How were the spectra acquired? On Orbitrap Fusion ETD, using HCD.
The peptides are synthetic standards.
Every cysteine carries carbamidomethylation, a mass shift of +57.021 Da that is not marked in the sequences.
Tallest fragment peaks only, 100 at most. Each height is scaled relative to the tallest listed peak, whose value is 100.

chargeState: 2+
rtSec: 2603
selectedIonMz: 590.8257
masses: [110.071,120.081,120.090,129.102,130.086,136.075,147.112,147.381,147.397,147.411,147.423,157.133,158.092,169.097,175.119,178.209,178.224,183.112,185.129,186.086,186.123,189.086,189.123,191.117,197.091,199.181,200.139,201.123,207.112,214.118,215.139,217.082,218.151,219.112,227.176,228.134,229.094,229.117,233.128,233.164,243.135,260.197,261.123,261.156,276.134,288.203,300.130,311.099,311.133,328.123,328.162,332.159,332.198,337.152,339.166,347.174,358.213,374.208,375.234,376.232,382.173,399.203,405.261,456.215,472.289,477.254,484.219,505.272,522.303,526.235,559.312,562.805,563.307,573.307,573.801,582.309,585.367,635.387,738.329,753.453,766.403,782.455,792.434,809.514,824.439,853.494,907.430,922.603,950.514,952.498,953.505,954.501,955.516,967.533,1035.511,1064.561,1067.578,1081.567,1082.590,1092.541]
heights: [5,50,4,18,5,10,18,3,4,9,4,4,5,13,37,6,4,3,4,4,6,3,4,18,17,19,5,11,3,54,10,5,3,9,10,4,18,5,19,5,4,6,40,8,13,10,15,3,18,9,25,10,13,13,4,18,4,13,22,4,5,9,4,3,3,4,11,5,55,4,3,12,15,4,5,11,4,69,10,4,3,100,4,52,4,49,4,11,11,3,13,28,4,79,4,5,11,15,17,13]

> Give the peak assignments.
175.119 = y1 +R; 288.203 = y2 +I; 375.234 = y3 +S; 522.303 = y4 +F; 635.387 = y5 +L; 782.455 = y6 +F; 853.494 = y7 +A; 967.533 = y8 +N; 214.118 = b2 +VN; 328.162 = b3 +N; 158.092 = y1-NH3; 505.272 = y4-NH3; 950.514 = y8-NH3; 1064.561 = y9-NH3; 197.091 = b2-NH3; 311.133 = b3-NH3; 382.173 = b4-NH3; 186.123 = a2; 582.309 = parent-NH3^2; 183.112 = internal-SI-H2O; 186.086 = internal-NA; 191.117 = internal-AF-CO; 201.123 = internal-SI; 219.112 = internal-AF; 229.094 = internal-NN; 233.164 = internal-FL-CO; 261.156 = internal-FL; 300.130 = internal-NNA; 332.198 = internal-AFL; 120.081 = imm. F; 376.232 = y3 isotope

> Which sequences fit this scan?
VNNAFLFSIR, 99%

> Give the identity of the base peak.
The peak at m/z 782.455 comes from y6, that is, the last 6 residues (FLFSIR), charge 1+.

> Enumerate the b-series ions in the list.
b2 and b3.

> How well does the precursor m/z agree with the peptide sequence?
That is an error of -2.7 ppm, since the calculated m/z is 590.8273.

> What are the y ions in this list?
y1, y2, y3, y4, y5, y6, y7 and y8.